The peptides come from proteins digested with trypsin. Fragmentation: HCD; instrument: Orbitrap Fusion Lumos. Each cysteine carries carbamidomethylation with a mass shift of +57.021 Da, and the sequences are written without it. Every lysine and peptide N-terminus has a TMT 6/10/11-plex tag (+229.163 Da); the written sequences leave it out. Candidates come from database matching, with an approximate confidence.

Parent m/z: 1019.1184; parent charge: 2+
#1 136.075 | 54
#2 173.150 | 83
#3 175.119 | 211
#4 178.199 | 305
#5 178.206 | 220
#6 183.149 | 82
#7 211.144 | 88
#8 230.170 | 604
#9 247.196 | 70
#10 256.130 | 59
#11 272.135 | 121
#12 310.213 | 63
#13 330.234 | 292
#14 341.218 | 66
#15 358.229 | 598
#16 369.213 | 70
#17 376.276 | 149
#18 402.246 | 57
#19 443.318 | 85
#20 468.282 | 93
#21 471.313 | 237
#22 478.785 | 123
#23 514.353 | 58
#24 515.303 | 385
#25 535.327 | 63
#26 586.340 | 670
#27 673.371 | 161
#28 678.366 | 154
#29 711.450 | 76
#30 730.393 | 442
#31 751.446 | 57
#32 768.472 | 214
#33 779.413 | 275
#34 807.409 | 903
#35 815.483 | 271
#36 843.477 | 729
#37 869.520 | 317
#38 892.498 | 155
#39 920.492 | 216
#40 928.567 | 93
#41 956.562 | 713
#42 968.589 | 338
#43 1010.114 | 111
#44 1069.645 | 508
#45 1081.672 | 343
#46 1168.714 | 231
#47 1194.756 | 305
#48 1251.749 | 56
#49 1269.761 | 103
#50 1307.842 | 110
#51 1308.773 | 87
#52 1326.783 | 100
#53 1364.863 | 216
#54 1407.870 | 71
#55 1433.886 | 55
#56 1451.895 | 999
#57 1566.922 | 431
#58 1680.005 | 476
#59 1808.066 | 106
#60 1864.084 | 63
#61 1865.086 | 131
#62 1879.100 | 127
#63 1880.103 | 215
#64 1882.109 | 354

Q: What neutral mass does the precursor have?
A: The expression (m/z − 1.00728) × 2 evaluates to 2036.222 Da.

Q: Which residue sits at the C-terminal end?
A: It is arginine (R).

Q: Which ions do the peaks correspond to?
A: y1 175.119, internal PL-28 183.149, internal PL 211.144, tag ion 230.170, internal TGP 256.130, y2-17 272.135, internal PLV 310.213, a1 330.234, b1 358.229, internal TGPL 369.213, y3 402.246, a2 443.318, b2 471.313, b3 586.340, b4 673.371, y6 711.450, b5 730.393, y7-17 751.446, y7 768.472, a6 815.483, b6 843.477, y8 869.520, a7 928.567, b7 956.562, y9 968.589, prec-18^2 1010.114, b8 1069.645, y10 1081.672, b9 1168.714, y11 1194.756, b10-18 1251.749, b10 1269.761, y12 1307.842, b11-18 1308.773, b11 1326.783, y13 1364.863, y14-18 1433.886, y14 1451.895, y15 1566.922, y16 1680.005

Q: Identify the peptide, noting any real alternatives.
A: QLDSGLLLVTGPLVINR
How sure: very strong, 99%

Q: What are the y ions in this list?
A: y1, y3, y6, y7, y8, y9, y10, y11, y12, y13, y14, y15 and y16.

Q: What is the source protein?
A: Large ribosomal subunit protein eL6 (Rpl6, P47911), residues 175 to 191.